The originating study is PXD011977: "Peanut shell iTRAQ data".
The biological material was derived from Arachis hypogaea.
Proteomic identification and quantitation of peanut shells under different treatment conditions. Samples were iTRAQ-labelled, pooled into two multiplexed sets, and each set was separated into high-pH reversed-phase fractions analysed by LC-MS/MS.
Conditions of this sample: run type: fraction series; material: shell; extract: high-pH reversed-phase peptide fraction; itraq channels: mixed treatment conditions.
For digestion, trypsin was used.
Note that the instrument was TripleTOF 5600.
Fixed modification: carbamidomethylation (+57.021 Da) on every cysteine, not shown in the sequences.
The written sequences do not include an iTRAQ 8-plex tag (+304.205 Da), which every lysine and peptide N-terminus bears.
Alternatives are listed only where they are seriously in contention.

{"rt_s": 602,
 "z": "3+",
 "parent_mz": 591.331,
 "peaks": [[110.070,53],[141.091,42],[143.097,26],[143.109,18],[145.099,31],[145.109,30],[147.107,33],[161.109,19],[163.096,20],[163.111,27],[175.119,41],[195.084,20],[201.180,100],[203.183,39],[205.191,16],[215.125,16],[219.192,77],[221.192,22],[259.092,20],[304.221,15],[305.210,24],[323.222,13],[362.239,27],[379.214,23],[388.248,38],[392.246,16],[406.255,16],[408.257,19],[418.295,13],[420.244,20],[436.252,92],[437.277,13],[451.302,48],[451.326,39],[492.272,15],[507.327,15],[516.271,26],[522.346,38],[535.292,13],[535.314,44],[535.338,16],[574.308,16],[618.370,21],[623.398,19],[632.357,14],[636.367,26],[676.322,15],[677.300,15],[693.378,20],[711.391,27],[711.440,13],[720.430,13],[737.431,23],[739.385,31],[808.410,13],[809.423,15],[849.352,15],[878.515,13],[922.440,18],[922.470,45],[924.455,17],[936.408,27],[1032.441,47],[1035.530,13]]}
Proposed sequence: MVTGDNINTAK - 95%
Modified residues: only the fixed ones
Molecular formula: C61[13C]14H130N20[15N]2O24S
Calculated mass: 1770.9759 Da
Bonds covered: 10 of 10
Order not shown by the fragments: none
Matched peaks: 305.21 [tag ion], 408.26 [a1], 436.25 [b1], 451.33 [y1], 507.33 [a2], 522.35 [y2], 535.31 [b2], 618.37 [b3-H2O], 623.40 [y3], 636.37 [b3], 693.38 [b4], 720.43 [y4-NH3], 737.43 [y4], 808.41 [b5], 922.47 [b6], 1035.53 [b7]